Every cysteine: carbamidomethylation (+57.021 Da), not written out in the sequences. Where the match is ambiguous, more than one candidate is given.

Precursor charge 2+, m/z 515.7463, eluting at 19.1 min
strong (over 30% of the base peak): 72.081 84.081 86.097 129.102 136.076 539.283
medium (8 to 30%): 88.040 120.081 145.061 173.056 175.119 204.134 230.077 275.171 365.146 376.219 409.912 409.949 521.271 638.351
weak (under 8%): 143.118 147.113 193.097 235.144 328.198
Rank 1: DGGYVYTAGK
Probability correct: 99%
Mods: none | Molecular formula: C46H67N11O16 | Theoretical neutral mass: 1029.4767 Da | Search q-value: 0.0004 | Organism: Homo sapiens | Residues whose order the peaks leave open: D1-G2
Peaks accounted for: [(72.081, "Imm-V"), (84.081, "Imm-K-NH3"), (88.040, "a1"), (129.102, "y1-H2O"), (136.076, "Imm-Y"), (145.061, "a2"), (147.113, "y1"), (173.056, "b2"), (204.134, "y2"), (230.077, "b3"), (275.171, "y3"), (376.219, "y4"), (521.271, "y5-H2O"), (539.283, "y5"), (638.351, "y6")]

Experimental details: The analysed material came from Homo sapiens. Neutrophils in RPMI with 2% AB serum stimulated 4 h; NETs released by micrococcal nuclease, captured on Strataclean beads, on-bead trypsin digestion; nanoLC C18 1 h gradient, Q Exactive HF positive DDA top-10 HCD, label-free quantification. Conditions of this sample: material: neutrophil extracellular trap proteins (nuclease-released); treatment: PMA (phorbol 12-myristate 13-acetate); dose: 50 nM; time: 4 h stimulation; medium: RPMI 1640 with 2% human AB serum. The proteins were cleaved with trypsin.